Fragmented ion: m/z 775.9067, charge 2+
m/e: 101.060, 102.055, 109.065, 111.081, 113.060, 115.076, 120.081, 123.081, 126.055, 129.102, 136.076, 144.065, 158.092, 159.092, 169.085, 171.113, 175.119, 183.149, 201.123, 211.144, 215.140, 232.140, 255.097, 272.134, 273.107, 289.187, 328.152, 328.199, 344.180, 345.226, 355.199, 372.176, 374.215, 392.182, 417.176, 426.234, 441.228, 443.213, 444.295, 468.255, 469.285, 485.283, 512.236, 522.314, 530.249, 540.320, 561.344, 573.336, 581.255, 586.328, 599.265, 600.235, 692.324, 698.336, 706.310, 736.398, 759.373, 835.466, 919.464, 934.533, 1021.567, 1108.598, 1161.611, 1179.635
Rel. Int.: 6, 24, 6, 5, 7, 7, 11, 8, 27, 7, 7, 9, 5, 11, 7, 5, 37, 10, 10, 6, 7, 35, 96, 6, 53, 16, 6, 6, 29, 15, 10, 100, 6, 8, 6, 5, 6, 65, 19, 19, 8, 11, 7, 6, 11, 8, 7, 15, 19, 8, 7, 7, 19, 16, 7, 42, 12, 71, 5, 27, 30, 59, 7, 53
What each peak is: 372.176: b3 | 255.097: b2-H2O | 835.466: y7 | 443.213: b4 | 1108.598: y10 | 1179.635: y11 | 273.107: b2 | 736.398: y6 | 175.119: y1 | 232.140: y2 | 1021.567: y9 | 344.180: a3 | 934.533: y8 | 102.055: imm E | 444.295: y4 | 698.336: b7-H2O | 573.336: y5 | 345.226: y3 | 530.249: b5 | 144.065: b1 | 392.182: int. VYE | 136.076: imm Y | 512.236: b5-H2O | 599.265: b6-H2O | 328.199: y3-NH3 | 171.113: int. VA | 158.092: y1-NH3
Proposed sequence: (ac)-TEVASSVVYEVLGR, probability 0.99
Modified residues: acetylation on the N-terminus
Calculated mass: 1549.7988 Da
Mass error: +0.0 ppm
Intensity explained: 71%
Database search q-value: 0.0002
Precursor neutral mass: 1549.799 Da
Residues the ladder does not order: none

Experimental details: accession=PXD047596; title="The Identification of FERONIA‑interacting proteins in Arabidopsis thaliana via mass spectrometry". Sample: Arabidopsis thaliana. Enzyme used for proteolysis: trypsin. The instrument in this experiment was Q Exactive HF-X; ions were fragmented by HCD.